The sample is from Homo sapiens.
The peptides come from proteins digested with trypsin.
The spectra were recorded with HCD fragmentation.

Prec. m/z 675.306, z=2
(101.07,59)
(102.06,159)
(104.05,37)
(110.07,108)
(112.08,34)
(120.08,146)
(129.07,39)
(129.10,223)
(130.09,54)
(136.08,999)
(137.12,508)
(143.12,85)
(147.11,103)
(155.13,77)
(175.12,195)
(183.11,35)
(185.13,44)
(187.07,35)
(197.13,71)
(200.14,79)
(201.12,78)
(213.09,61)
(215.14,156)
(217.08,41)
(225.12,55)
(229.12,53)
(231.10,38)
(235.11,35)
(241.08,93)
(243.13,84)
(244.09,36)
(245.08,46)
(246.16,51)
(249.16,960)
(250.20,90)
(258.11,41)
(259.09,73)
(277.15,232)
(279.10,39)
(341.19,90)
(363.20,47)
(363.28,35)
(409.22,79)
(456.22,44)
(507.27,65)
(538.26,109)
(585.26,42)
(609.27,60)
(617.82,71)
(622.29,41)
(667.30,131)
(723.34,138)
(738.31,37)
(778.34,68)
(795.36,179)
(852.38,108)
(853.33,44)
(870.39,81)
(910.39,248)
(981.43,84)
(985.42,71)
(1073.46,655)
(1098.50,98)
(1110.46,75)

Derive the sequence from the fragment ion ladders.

The neutral mass calculated from the precursor m/z 675.306 and charge 2+ is 1348.597 Da.

y ions in order from the C-terminus, measured from water plus a proton (19.018):
y1 175.12: +156.10 = R
y2 246.16: +71.04 = A
y3 409.22: +163.06 = Y
y4 538.26: +129.04 = E
y5 667.30: +129.04 = E
y6 795.36: +128.06 = Q
y7 910.39: +115.03 = possibly D
y8 1073.46: +163.07 = Y
Step from the final y ion to the whole peptide (MH+): 276.14 = a gap, perhaps L/I + Y

Together the steps give [gap 276.14]Y[gap 115.03]QEEYAR, with each open stretch written as its mass.

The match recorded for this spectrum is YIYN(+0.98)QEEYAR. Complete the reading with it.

The gap of 276.14 is YI, calculated 276.147.
The gap of 115.03 is N(+0.98), calculated 115.027.
The whole peptide comes to 1348.594 Da, against 1348.597 measured.

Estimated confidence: 99%
Peaks accounted for: 101.07 Imm-Q; 102.06 Imm-E; 136.08 Imm-Y; 175.12 y1; 231.10 int(EE-CO); 235.11 int(YA); 241.08 int(EE-H2O); 244.09 int(N(+0.98)Q); 246.16 y2; 249.16 a2; 258.11 int(QE); 259.09 int(EE); 277.15 b2; 279.10 int(YN(+0.98)); 409.22 y3; 538.26 y4; 585.26 y9-NH3(2+); 667.30 y5; 778.34 y6-NH3; 795.36 y6; 910.39 y7; 1073.46 y8